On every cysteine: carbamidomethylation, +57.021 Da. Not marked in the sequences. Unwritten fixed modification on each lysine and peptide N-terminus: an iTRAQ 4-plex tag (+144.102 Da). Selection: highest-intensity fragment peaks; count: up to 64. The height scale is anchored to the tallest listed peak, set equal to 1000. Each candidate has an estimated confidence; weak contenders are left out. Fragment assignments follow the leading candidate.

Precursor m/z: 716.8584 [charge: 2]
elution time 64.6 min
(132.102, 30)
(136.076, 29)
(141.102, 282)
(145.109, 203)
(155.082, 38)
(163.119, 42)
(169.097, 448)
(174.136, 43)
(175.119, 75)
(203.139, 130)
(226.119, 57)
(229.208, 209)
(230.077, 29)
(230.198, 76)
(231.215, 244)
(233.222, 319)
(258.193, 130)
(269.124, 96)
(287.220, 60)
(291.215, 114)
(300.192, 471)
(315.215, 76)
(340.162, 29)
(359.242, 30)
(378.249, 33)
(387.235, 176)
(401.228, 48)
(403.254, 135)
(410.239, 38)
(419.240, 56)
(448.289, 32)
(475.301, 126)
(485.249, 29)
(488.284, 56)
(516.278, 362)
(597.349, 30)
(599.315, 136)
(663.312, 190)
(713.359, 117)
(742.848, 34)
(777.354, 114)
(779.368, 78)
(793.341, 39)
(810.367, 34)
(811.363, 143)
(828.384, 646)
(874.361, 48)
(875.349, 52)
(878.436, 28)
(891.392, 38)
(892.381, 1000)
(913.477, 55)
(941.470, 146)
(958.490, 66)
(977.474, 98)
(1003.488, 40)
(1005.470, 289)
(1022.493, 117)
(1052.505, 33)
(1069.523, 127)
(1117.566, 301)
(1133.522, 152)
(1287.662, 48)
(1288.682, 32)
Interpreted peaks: 132.102 -> y1; 203.139 -> y2; 300.192 -> y3; 258.193 -> b1; 387.235 -> b2; 516.278 -> b3; 663.312 -> b4; 777.354 -> b5; 892.381 -> b6; 1005.470 -> b7; 1133.522 -> b8; 410.239 -> y4-H2O; 599.315 -> b4-CH4SO; 713.359 -> b5-CH4SO; 828.384 -> b6-CH4SO; 875.349 -> b6-NH3; 941.470 -> b7-CH4SO; 1069.523 -> b8-CH4SO; 230.198 -> a1; 359.242 -> a2; 488.284 -> a3; 977.474 -> a7; 145.109 -> tag ion
Call: IEEM(+15.99)NDLQPAL
Estimated probability: 99%
Other possibilities: nothing close
Molecular formula: C58[13C]3H101N14[15N]O22S; Calculated monoisotopic mass: 1431.7037 Da; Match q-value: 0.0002

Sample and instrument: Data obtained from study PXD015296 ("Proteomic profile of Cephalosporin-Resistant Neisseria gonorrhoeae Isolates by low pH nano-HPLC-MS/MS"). The sample originates from Neisseria gonorrhoeae. The sample: material: cells; medium: GC agar; time: 20 h growth; extract: whole-cell lysate, tryptic peptides; itraq channels: reference strain ATCC 49226 (114) and three cephalosporin-resistant clinical isolates (115, 116, 117). Protease for the digest: trypsin. The instrument in this experiment was Q Exactive.